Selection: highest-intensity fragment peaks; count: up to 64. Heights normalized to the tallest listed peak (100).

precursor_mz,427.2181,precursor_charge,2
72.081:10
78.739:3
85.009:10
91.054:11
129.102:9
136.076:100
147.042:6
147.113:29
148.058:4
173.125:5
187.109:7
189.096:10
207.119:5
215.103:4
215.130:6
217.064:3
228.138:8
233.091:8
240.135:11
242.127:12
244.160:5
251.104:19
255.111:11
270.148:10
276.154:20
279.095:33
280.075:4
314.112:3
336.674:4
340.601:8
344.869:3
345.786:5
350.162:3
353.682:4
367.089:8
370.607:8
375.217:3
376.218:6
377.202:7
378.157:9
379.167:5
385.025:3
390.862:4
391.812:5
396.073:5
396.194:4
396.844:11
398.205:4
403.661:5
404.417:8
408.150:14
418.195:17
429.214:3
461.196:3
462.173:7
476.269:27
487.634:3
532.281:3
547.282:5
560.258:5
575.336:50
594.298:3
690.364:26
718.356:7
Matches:
1. YDVTVEK (0.99)
Backbone bonds with an ion: 5 of 6
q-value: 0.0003
Protein match: Large ribosomal subunit protein uL23 (rplW, I3R7Q7)
Protein positions: 44-50
Order taken from the database: T4-V5
Fragment annotation:
imm(Y) 136.08
y5 575.34
b2 279.10
y1 147.11
y4 476.27
y6 690.36
y2 276.15
a2 251.10
imm(V) 72.08
y1-H2O 129.10
int DV 215.10
b4-H2O 461.20

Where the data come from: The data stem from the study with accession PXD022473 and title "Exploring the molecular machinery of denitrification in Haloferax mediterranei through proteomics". The sample was prepared from Haloferax mediterranei ATCC 33500. Recorded for this sample: strain: R-4 (ATCC 33500); material: membrane fraction (detergent micelles); genotype: wild type; treatment: anaerobic with 50 mM nitrate (denitrifying); time: 6 days anaerobic incubation; medium: 20% salt water with 0.5% yeast extract; extract: Triton X-100 solubilised membrane proteins; method: reversed-phase peptide LC, positive ESI QTOF, Auto MS/MS. The peptides come from proteins digested with trypsin. Dissociation method: CID.